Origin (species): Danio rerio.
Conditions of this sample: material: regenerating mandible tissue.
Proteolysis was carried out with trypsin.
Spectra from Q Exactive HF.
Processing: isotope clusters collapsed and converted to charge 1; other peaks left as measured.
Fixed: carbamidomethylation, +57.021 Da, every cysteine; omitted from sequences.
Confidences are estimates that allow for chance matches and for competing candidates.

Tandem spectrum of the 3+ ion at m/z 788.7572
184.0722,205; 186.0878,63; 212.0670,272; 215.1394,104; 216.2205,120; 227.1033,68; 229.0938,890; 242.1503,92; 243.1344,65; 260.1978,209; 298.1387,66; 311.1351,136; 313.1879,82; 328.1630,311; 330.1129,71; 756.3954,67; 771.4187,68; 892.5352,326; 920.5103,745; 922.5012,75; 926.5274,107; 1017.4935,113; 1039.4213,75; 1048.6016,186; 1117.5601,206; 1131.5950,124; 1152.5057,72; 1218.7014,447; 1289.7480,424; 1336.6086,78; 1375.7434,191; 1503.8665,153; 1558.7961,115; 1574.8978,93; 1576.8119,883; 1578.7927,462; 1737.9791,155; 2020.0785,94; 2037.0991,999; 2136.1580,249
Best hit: NNVGQNYATIAGLKPGTEYIIK
Conf.: 99%
Mods: none; Molecular formula: C106H170N28O33; Theoretical neutral mass: 2363.2485 Da; Matched intensity: 63%; Backbone bonds with an ion: 12 of 21; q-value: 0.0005; Protein match: Fibronectin (fn1b, A2CEW3); Precursor neutral mass: 2363.250 Da
Labelled peaks: {"int. GQ": 186.0878, "b2-NH3+": 212.0670, "int. TI": 215.1394, "b2+": 229.0938, "int. IAG": 242.1503, "y2+": 260.1978, "b3-NH3+": 311.1351, "b3+": 328.1630, "b15++": 771.4187, "y8+": 920.5103, "y17++": 926.5274, "y9+": 1048.6016, "y11+": 1218.7014, "y12+": 1289.7480, "y14+": 1503.8665, "y15+": 1574.8978, "y16+": 1737.9791, "y19-NH3+": 2020.0785, "y19+": 2037.0991, "y20+": 2136.1580}